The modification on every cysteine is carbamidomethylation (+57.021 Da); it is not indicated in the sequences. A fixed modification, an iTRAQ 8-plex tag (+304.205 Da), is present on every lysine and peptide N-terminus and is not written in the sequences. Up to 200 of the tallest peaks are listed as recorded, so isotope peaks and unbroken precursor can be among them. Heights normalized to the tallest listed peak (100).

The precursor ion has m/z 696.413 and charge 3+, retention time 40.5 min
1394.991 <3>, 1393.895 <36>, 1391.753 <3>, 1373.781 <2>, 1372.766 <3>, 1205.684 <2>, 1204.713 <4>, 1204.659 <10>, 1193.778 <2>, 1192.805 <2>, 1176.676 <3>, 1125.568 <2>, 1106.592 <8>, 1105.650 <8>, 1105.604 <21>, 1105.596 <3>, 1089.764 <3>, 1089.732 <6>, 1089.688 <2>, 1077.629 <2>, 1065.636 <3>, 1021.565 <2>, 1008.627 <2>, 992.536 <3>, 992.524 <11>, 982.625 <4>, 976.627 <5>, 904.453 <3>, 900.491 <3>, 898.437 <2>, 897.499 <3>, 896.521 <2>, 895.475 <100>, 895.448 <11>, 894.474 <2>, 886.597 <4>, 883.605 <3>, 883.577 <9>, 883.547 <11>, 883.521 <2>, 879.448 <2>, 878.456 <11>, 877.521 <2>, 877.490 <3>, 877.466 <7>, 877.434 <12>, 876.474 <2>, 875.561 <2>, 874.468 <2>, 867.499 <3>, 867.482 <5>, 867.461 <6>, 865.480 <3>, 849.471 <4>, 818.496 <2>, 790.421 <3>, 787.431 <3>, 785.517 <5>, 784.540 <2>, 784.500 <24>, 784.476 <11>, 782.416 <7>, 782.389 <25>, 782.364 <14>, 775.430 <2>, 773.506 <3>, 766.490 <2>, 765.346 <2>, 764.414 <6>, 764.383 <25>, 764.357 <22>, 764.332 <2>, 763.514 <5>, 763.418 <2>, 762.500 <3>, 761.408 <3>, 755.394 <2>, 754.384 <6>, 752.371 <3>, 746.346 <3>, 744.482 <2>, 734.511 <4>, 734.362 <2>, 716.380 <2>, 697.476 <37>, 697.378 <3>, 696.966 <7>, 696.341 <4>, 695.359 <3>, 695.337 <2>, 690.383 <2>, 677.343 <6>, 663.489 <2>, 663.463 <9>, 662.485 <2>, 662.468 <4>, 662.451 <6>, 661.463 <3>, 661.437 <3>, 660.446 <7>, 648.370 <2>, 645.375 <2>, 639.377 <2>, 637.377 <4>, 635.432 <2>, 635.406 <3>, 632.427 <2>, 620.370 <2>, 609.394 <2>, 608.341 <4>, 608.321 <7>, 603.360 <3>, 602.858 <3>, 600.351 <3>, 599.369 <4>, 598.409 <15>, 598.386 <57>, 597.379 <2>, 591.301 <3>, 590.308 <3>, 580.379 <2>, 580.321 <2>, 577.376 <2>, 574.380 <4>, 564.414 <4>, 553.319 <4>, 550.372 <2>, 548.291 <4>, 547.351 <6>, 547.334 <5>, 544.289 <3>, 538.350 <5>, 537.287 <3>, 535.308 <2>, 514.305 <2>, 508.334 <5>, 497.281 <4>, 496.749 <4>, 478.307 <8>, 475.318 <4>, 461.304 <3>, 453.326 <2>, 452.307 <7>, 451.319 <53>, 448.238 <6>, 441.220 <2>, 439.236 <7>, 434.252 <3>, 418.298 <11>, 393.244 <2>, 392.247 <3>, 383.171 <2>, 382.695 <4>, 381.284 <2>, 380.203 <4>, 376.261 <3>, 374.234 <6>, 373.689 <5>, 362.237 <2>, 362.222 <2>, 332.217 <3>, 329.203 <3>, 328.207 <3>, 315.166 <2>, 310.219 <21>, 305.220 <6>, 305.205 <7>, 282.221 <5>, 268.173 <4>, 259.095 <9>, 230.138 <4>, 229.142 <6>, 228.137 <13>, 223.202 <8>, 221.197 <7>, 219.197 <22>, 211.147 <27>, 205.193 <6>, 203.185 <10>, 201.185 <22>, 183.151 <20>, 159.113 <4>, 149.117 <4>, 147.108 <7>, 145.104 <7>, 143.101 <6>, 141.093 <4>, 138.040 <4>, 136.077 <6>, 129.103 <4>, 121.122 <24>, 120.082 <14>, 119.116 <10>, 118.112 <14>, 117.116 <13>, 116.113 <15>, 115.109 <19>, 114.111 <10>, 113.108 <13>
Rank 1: SSESSIPLVVSVFK (99%)
Modifications: only the fixed ones
Theoretical neutral mass: 2086.2135 Da
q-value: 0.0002
Observed mass: 2086.217 Da
Order not fixed by the main ion series: S2-E3, S11-V12
Peak labels: tag reporter = 113.108, tag reporter = 114.111, tag reporter = 115.109, tag reporter = 116.113, tag reporter = 117.116, tag reporter = 118.112, tag reporter = 119.116, tag reporter = 121.122, b1 = 392.247, y1 = 451.319, a3 = 580.321, y2-H2O = 580.379, b3-H2O = 590.308, y2 = 598.386, b3 = 608.321, b4-H2O = 677.343, a5 = 754.384, a5 13C = 755.394, b5-H2O = 764.383, y4-H2O = 766.490, b5 = 782.389, y4 = 784.476, b6-H2O = 877.466, y5 = 883.547, b6 = 895.475, y6 = 982.625, b7 = 992.524, b8 = 1105.604, a9 = 1176.676, b9 = 1204.659, b11-H2O = 1372.766

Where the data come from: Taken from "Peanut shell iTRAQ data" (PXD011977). The sample derives from Arachis hypogaea. Sample details: run type: fraction series; material: shell; extract: high-pH reversed-phase peptide fraction; itraq channels: mixed treatment conditions. Protease used: trypsin. Instrument = TripleTOF 5600.